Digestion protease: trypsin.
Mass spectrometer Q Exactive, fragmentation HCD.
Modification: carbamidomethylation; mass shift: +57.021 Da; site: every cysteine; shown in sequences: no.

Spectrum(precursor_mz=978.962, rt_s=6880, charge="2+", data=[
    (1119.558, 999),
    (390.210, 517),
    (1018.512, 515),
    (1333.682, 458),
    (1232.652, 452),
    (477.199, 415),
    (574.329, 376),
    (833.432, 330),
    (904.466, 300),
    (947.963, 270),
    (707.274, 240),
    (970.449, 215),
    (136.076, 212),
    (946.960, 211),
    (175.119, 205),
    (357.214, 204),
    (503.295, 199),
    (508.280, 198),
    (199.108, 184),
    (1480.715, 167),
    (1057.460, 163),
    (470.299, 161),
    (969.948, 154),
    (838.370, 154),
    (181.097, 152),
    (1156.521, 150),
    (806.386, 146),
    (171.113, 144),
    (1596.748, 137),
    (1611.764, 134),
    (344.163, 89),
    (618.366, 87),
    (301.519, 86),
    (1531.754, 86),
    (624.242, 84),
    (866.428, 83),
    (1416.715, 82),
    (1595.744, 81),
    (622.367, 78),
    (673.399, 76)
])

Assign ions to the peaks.
136.08 imm(Y)
171.11 a2
175.12 y1
181.10 b2-H2O
199.11 b2
344.16 b3-H2O
390.21 y3
477.20 b4
503.30 y4
574.33 y5
624.24 b5
673.40 y6
707.27 b6-H2O
833.43 y7
838.37 b7
904.47 y8
946.96 prec-CH4SO 2+
969.95 prec-H2O 2+
970.45 prec-NH3 2+
1018.51 y9
1119.56 y10
1232.65 y11
1333.68 y12
1480.72 y13
1531.75 y14-CH4SO
1595.74 y14
1596.75 y14 isotope

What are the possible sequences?
- PTYDM[Oxidation]TLTNACVALSQR	99%

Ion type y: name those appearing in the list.
y1, y3, y4, y5, y6, y7, y8, y9, y10, y11, y12, y13 and y14.

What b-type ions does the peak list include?
b2, b4, b5 and b7.